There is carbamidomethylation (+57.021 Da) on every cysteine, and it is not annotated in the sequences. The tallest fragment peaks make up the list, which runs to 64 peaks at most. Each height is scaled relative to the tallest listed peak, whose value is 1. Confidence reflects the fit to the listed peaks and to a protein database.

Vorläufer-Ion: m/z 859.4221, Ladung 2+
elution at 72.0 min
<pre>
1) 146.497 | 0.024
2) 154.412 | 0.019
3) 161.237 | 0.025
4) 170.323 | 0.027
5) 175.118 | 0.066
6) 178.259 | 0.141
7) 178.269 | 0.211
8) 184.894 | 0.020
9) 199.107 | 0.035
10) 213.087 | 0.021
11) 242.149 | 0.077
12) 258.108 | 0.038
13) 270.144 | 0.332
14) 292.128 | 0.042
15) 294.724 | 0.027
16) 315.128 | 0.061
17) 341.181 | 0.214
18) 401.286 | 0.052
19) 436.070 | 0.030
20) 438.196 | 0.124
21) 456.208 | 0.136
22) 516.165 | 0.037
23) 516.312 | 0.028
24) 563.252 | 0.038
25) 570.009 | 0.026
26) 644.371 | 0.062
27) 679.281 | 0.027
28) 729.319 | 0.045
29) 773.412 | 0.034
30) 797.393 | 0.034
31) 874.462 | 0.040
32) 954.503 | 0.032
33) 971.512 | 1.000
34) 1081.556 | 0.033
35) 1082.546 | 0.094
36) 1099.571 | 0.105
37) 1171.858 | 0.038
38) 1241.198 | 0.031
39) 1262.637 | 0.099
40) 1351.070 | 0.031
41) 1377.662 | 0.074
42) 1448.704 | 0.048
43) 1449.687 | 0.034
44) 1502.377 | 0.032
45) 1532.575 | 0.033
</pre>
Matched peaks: 175.118 y1; 199.107 b2; 242.149 a3; 258.108 int. EQ; 270.144 b3; 292.128 int. YQ; 315.128 int. GAAD; 341.181 b4; 401.286 y3; 438.196 b5-H2O; 456.208 b5; 516.312 y4; 644.371 y5; 729.319 b7-H2O; 773.412 y6; 874.462 y7; 971.512 y8; 1081.556 y9-H2O; 1082.546 y9-NH3; 1099.571 y9; 1262.637 y10; 1377.662 y11; 1448.704 y12
Best hit: [Formyl]-IGAADYQPTEQDILR (85%); else something else (15%)
Elemental formula: C74H116N20O27; Calculated monoisotopic mass: 1716.8319 Da; Bonds covered: 12 of 14; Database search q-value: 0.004; Measured neutral mass: 1716.830 Da

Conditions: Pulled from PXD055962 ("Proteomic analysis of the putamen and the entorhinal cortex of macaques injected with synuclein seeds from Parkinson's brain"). Recorded for this sample: organism: Papio (baboon). The digestion used trypsin. Precursors were fragmented using HCD; instrument: Orbitrap Fusion Lumos.